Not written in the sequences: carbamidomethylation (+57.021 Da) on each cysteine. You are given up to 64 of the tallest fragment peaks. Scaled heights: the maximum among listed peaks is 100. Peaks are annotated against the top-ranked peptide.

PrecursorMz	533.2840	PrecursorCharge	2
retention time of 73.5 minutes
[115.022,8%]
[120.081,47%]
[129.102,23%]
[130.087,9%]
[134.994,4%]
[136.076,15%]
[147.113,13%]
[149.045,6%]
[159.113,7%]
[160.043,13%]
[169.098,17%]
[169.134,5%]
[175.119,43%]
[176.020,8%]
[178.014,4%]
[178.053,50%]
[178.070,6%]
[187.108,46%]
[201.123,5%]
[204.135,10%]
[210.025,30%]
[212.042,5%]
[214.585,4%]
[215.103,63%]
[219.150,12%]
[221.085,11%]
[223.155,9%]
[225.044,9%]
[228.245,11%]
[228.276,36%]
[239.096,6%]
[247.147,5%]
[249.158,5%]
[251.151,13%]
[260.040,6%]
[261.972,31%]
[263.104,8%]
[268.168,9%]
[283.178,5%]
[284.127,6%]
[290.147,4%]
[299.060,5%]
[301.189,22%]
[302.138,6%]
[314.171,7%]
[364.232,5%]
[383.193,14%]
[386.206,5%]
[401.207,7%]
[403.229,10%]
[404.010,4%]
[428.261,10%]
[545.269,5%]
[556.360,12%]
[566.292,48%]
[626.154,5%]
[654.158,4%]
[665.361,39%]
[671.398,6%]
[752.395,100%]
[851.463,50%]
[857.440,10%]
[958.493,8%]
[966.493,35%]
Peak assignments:
175.119 → y_1
290.147 → y_2
403.229 → y_3
566.292 → y_4
665.361 → y_5
752.395 → y_6
851.463 → y_7
966.493 → y_8
215.103 → b_2
314.171 → b_3
401.207 → b_4
386.206 → y_3-NH3
383.193 → b_4-H2O
187.108 → a_2
136.076 → Imm-Y
Possible sequences: {"VDVSVYLDR": "99%"}
Chemical formula: C47H76N12O16
Monoisotopic mass: 1064.5502 Da
Mass error: +3.0 ppm
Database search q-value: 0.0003
Precursor neutral mass: 1064.553 Da
Order not shown by the fragments: none

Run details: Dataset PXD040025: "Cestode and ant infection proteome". Taxon: Temnothorax nylanderi. Proteolysis was carried out with trypsin. Fragmentation was carried out by HCD, with Q Exactive HF as the instrument.